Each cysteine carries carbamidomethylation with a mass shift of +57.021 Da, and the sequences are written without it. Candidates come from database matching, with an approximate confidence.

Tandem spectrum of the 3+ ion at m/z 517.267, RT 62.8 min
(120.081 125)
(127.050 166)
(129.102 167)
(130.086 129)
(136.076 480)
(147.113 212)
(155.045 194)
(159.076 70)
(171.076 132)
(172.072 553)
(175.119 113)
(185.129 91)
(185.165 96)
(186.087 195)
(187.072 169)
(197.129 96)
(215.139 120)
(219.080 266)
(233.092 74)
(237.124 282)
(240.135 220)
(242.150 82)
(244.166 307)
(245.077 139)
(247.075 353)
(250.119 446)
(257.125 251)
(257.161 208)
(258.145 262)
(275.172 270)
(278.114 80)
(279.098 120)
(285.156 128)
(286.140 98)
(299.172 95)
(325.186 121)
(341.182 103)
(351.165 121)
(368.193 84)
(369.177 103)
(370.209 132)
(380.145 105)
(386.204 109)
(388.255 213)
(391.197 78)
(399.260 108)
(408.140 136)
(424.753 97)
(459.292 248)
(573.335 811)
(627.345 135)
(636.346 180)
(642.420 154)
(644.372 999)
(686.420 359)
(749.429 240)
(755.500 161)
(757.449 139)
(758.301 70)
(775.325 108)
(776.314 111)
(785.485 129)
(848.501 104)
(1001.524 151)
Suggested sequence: GNLTYDEIANALQK
How sure: very strong
Alternatives: none in contention
Modified residues: none
Calculated monoisotopic mass: 1548.7784 Da
Intensity explained: 59%
Bond coverage: 11 of 13
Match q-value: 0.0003
Protein match: RNA polymerase sigma factor SigA (rpoD, A0A857DES0)
Residues: 42-55
Order not fixed by the main ion series: G1-N2, D6-E7
Identified fragments:
(120.081 125) (?)
(127.050 166) (?)
(129.102 167) (y1-H2O)
(130.086 129) (y1-NH3)
(136.076 480) (imm. Y)
(147.113 212) (y1)
(155.045 194) (b2-NH3)
(159.076 70) (?)
(171.076 132) (?)
(172.072 553) (b2)
(175.119 113) (?)
(185.129 91) (internal-IA)
(185.165 96) (?)
(186.087 195) (internal-AN)
(187.072 169) (?)
(197.129 96) (internal-LT-H2O)
(215.139 120) (internal-LT)
(219.080 266) (?)
(233.092 74) (?)
(237.124 282) (?)
(240.135 220) (?)
(242.150 82) (internal-LQ)
(244.166 307) (?)
(245.077 139) (internal-DE)
(247.075 353) (?)
(250.119 446) (?)
(257.125 251) (internal-ANA)
(257.161 208) (a3)
(258.145 262) (y2-NH3)
(275.172 270) (y2)
(278.114 80) (?)
(279.098 120) (internal-YD)
(285.156 128) (b3)
(286.140 98) (?)
(299.172 95) (internal-IAN)
(325.186 121) (?)
(341.182 103) (?)
(351.165 121) (?)
(368.193 84) (b4-H2O)
(369.177 103) (b4-NH3)
(370.209 132) (internal-IANA)
(380.145 105) (internal-TYD)
(386.204 109) (b4)
(388.255 213) (y3)
(391.197 78) (?)
(399.260 108) (?)
(408.140 136) (internal-YDE)
(424.753 97) (?)
(459.292 248) (y4)
(573.335 811) (y5)
(627.345 135) (y6-NH3)
(636.346 180) (?)
(642.420 154) (?)
(644.372 999) (y6)
(686.420 359) (?)
(749.429 240) (?)
(755.500 161) (?)
(757.449 139) (y7)
(758.301 70) (?)
(775.325 108) (b7-H2O)
(776.314 111) (b7-NH3)
(785.485 129) (?)
(848.501 104) (?)
(1001.524 151) (y9)

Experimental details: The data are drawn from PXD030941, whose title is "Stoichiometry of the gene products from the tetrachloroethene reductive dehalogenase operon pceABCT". The sample material stems from Dehalobacter restrictus. Protein cleavage by trypsin. The peptide ions were fragmented by HCD; the mass spectrometer was Orbitrap Exploris 480.